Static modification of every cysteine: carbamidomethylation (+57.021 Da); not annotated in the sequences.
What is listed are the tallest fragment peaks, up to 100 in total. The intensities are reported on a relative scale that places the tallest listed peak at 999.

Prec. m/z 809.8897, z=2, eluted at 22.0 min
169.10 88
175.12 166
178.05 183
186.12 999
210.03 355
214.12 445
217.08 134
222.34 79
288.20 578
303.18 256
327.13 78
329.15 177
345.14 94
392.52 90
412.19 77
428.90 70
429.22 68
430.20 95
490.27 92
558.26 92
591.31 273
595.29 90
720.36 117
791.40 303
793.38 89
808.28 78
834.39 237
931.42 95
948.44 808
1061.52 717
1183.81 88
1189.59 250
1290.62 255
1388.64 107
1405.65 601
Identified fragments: y1 at 175.12; a2 at 186.12; b2 at 214.12; internal DT at 217.08; y2 at 288.20; b3 at 329.15; b4 at 430.20; b5 at 558.26; y5 at 591.31; y10++ at 595.29; y6 at 720.36; y7 at 834.39; y8-NH3 at 931.42; y8 at 948.44; y9 at 1061.52; y10 at 1189.59; y11 at 1290.62; y12-NH3 at 1388.64; y12 at 1405.65
Possible sequences: {"NVDTQINNETSDLR": 0.99}
Modifications: none
Matched intensity: 75%
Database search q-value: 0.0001
Observed mass: 1617.765 Da
Order not fixed by the main ion series: N1-V2, T10-D12

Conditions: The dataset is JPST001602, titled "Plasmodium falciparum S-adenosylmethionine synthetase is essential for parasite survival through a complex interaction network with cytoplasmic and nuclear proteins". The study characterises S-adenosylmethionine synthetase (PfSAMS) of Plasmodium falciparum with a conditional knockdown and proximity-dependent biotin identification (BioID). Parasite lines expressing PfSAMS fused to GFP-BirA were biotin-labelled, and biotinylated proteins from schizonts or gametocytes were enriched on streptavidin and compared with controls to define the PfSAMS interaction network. Recorded for this sample: organism: Plasmodium falciparum; strain: NF54; extract: streptavidin pull-down of biotinylated proteins; method: nanoLC-MS/MS Orbitrap Exploris 480 DDA positive mode. Cleaved with trypsin. Fragmentation mode: HCD.